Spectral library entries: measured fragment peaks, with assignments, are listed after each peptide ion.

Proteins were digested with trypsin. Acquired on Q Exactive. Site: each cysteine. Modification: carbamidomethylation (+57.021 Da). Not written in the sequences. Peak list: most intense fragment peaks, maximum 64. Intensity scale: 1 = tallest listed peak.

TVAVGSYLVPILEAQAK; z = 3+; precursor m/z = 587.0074
101.07 : 0.085 Q immonium
110.07 : 0.055
120.08 : 0.417
122.93 : 0.043
128.11 : 0.053
130.09 : 0.048 y_1-17
136.08 : 0.550 Y immonium
143.12 : 0.095 int(VA-28)
147.11 : 0.099 y_1
171.11 : 0.078 int(VA)
173.13 : 0.939 a_2
183.11 : 0.063 b_2-18
183.15 : 1.000 int(PI-28)
185.13 : 0.055
185.17 : 0.052 int(LV-28)
187.14 : 0.081
201.12 : 0.349 b_2
211.14 : 0.567 int(PI)
213.16 : 0.125 int(LV)
215.14 : 0.099 int(LE-28)
218.15 : 0.112 y_2
226.12 : 0.062
243.14 : 0.111 int(LE)
257.20 : 0.420
272.16 : 0.173 b_3
290.11 : 0.102 int(GSY-18)
297.15 : 0.071
308.12 : 0.086 int(GSY)
311.14 : 0.072
314.17 : 0.055 int(LEA)
324.23 : 0.127 int(PIL)
329.18 : 0.251 y_3-17
332.41 : 0.046
346.21 : 0.114 y_3
390.20 : 0.049
417.25 : 0.276 y_4
435.26 : 0.105 y_8^2
442.39 : 0.078
442.44 : 0.069
453.27 : 0.066 int(PILE)
479.27 : 0.076
524.31 : 0.056 int(PILEA)
543.25 : 0.060
546.29 : 0.142 y_5
578.78 : 0.120
642.34 : 0.065 y_6-17
659.38 : 0.525 y_6
660.37 : 0.133
772.45 : 0.196 y_7
869.52 : 0.402 y_8
870.51 : 0.309
1359.51 : 0.082
1447.79 : 0.165
Reliability: 0.99